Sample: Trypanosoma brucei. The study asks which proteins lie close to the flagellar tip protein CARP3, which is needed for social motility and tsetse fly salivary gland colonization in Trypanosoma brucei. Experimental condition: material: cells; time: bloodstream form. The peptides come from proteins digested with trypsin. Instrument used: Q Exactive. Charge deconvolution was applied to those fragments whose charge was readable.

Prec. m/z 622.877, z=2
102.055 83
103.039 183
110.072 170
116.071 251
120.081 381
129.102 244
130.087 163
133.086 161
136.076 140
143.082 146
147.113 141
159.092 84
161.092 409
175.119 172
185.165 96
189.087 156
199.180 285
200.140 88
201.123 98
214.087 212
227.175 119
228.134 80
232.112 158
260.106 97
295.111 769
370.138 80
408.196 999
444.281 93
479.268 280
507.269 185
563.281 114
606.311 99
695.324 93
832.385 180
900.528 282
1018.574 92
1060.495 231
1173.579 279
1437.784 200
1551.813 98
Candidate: LLSLVLSEGVSK 0.90
PTMs: none; Formula: C56H101N13O18; Calculated monoisotopic mass: 1243.7388 Da; Explained intensity: 15%; Bond coverage: 3 of 11; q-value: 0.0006; Measured neutral mass: 1243.739 Da
Matched peaks:
- 102.055: imm(E)
- 129.102: y1-H2O
- 130.087: y1-NH3
- 147.113: y1
- 199.180: a2
- 227.175: b2
- 606.311: y6
- 1018.574: y10